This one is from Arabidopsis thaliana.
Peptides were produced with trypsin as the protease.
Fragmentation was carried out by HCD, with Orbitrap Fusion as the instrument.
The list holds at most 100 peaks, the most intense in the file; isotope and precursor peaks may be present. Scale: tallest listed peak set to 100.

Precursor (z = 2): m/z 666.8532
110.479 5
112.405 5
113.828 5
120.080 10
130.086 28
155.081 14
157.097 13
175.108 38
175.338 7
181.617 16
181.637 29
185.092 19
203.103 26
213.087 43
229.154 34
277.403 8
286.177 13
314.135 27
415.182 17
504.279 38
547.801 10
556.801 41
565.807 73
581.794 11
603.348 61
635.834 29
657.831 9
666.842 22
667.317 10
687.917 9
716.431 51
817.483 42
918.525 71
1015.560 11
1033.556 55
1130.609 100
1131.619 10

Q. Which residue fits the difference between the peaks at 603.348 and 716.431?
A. That is a gap of 113.083, so it matches leucine or isoleucine (L/I) (residue mass 113.084).

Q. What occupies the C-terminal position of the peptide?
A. R (arginine).

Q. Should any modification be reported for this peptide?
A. No modifications to list.

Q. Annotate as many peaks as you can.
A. y4 at 504.279, y5 +V at 603.348, y6 +L at 716.431, y7 +T at 817.483, y8 +T at 918.525, y9 +D at 1033.556, y10 +P at 1130.609, y10²⁺ at 565.807, b2 +TT at 203.103, b4 +PD at 415.182, y10-H2O²⁺ at 556.801, b2-H2O at 185.092, a2 at 175.108, internal-PD at 213.087, internal-TPD at 314.135, y10 isotope at 1131.619

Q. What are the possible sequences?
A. {"TTPDTTLVELSR": "99%"}